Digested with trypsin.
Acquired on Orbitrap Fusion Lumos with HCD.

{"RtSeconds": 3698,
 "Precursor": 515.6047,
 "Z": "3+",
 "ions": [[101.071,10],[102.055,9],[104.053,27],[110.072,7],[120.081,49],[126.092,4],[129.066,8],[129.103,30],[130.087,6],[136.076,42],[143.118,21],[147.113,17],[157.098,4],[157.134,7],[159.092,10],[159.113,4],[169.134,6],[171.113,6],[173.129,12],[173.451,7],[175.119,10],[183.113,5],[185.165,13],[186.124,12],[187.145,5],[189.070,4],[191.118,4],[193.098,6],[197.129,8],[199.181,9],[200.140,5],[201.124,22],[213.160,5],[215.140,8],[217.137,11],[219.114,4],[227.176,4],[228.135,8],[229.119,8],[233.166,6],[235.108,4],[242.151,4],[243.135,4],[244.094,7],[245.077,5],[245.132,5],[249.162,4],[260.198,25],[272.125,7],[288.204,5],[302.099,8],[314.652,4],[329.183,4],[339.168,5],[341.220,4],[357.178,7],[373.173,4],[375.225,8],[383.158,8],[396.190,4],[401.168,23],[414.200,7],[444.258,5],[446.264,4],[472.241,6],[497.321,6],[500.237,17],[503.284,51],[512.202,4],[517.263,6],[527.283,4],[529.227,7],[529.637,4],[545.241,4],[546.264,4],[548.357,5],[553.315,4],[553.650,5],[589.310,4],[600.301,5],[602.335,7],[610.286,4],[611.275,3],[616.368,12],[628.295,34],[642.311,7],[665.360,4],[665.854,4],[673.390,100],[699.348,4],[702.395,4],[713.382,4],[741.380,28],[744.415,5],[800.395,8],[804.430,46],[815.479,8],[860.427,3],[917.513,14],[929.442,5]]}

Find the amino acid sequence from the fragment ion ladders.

Charge 3+ and m/z 515.6047 put the neutral mass of the precursor at 1543.792 Da.

y ions, from the C-terminus, starting at water plus a proton (19.018):
y1 147.113: +128.095 = K
y2 260.198: +113.085 = L/I
y3 375.225: +115.027 = D
y4 446.264: +71.039 = A
y5 503.284: +57.020 = G
y6 616.368: +113.084 = L/I
y7 673.390: +57.022 = G
y8 804.430: +131.040 = M
y9 917.513: +113.083 = L/I
Last y ion to MH+: 627.29 = a gap of unknown composition

Take a proton (1.007) as the start and read the b series from the N-terminus:
b(n) 157.098: +156.091 = perhaps R, or G + V (order unknown)
b(n) 272.125: +115.027 = D
b(n) 401.168: +129.043 = E
b(n) 500.237: +99.069 = V
b(n) 628.295: +128.058 = Q
b(n) 741.380: +113.085 = L/I
b(n) 929.442: +188.062 = perhaps G + M, or S + T (order unknown)

These steps get as far as [156.091]DEVQLMGLGADLK, leaving the gaps open. Leu and Ile weigh the same, so both are written L.

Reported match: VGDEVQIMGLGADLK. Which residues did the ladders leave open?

- VG: calculated 156.090, observed 156.091
Calculated mass 1543.792 Da; observed 1543.792 Da.

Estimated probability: 99%
Labelled peaks: 101.071 imm(Q) | 102.055 imm(E) | 104.053 imm(M) | 129.066 internal GA | 129.103 a2 | 130.087 y1-NH3 | 143.118 internal GL-CO | 147.113 y1 | 157.098 b2 | 171.113 internal GL | 189.070 internal MG | 200.140 internal VQ-CO | 201.124 internal EV-CO | 217.137 internal IM-CO | 228.135 internal VQ | 229.119 internal EV | 242.151 internal QI | 244.094 internal GAD | 245.077 internal DE | 245.132 internal IM | 260.198 y2 | 272.125 b3 | 302.099 internal GDE | 339.168 internal EVQ-H2O | 341.220 internal VQI | 357.178 internal EVQ | 373.173 a4 | 375.225 y3 | 383.158 b4-H2O | 401.168 b4 | 446.264 y4 | 472.241 a5 | 500.237 b5 | 503.284 y5 | 600.301 a6 | 610.286 b6-H2O | 611.275 b6-NH3 | 616.368 y6 | 628.295 b6 | 673.390 y7 | 713.382 a7 | 741.380 b7 | 804.430 y8 | 917.513 y9 | 929.442 b9